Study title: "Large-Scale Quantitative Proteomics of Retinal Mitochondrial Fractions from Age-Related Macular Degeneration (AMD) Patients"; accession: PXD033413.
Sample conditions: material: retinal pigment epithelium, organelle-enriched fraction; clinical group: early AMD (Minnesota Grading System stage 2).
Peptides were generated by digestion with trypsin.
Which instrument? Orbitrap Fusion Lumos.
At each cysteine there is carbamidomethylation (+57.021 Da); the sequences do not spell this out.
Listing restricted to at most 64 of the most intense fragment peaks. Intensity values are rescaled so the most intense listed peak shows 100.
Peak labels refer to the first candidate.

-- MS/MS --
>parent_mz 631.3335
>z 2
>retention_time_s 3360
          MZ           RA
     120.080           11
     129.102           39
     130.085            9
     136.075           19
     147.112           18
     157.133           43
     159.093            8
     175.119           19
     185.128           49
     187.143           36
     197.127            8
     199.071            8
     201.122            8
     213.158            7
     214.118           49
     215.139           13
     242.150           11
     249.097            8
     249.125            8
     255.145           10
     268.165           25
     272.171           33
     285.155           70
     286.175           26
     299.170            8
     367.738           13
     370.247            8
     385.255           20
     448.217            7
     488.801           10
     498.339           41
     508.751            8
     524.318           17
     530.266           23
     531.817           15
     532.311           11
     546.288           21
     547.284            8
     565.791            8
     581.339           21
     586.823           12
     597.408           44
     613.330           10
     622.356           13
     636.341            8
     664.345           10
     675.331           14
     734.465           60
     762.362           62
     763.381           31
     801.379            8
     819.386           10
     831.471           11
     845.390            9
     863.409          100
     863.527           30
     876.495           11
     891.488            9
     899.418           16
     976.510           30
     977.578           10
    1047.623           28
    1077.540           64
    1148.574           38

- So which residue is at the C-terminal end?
  L/I (leucine or isoleucine).

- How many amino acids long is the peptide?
  The peptide is 11 residues long.

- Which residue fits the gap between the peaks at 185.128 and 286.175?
  The peaks are 101.047 apart, matching threonine (T) with residue mass 101.048.

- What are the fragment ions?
  157.133  a2
185.128  b2
268.165  b3-H2O
286.175  b3
530.266  y9-H2O(2+)
546.288  y4
565.791  b10(2+)
675.331  y5
762.362  y6
845.390  y7-H2O
863.409  y7
1077.540  y9
1148.574  y10

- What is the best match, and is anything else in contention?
  - IATLTSEEREL | 0.99

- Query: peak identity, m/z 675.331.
  For m/z 675.331, the assignment is y5: the last 5 residues (EEREL), charge 1+.